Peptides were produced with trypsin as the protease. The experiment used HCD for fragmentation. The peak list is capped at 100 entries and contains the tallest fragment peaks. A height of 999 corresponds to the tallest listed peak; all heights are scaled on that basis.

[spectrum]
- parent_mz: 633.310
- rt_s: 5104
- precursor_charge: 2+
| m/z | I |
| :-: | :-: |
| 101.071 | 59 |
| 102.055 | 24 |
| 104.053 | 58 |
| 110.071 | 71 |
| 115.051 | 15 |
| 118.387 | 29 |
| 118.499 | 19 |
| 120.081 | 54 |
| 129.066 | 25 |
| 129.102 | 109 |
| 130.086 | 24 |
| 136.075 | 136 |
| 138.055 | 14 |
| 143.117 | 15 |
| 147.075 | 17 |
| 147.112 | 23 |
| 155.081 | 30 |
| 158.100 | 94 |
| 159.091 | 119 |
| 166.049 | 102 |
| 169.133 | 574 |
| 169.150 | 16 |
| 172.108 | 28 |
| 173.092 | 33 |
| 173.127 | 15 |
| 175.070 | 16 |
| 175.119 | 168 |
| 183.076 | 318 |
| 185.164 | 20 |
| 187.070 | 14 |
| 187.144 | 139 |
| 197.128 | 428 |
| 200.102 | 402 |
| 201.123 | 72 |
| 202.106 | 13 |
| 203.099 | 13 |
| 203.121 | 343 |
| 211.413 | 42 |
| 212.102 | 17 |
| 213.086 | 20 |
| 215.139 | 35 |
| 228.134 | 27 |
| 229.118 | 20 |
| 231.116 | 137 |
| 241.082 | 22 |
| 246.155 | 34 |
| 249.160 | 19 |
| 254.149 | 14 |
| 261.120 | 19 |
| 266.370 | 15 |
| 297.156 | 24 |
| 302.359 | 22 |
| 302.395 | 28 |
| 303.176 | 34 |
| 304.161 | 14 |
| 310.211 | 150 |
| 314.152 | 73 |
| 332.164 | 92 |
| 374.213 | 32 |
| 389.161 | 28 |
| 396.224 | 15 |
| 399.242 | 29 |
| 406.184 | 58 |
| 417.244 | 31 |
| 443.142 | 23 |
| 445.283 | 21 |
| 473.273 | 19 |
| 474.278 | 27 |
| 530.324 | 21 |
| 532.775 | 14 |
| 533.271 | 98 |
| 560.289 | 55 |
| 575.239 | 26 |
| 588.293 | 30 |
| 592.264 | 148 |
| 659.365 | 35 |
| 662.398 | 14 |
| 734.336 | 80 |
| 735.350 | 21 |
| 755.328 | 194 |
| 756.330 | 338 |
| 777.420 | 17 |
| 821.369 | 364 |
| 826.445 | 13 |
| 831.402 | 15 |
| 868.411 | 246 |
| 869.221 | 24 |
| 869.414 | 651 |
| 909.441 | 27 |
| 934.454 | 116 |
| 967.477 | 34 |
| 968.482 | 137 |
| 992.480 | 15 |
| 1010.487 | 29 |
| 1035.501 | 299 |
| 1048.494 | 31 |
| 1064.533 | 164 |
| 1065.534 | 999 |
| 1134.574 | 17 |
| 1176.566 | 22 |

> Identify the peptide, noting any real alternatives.
MVTISC[Propionamide]WAGAR
Confidence in the match: highly likely

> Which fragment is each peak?
- int. AGA, 200.102
- y(7), 821.369
- a(2), 203.121
- y(9), 1035.501
- y(1), 175.119
- b(2), 231.116
- immonium W, 159.091
- y(8), 934.454
- b(3), 332.164
- y(6), 734.336
- b(3)-H2O, 314.152
- immonium M, 104.053
- y(5), 560.289
- y(2), 246.155
- y(3), 303.176
- y(4), 374.213
- y(6) M+1, 735.350
- y(10), 1134.574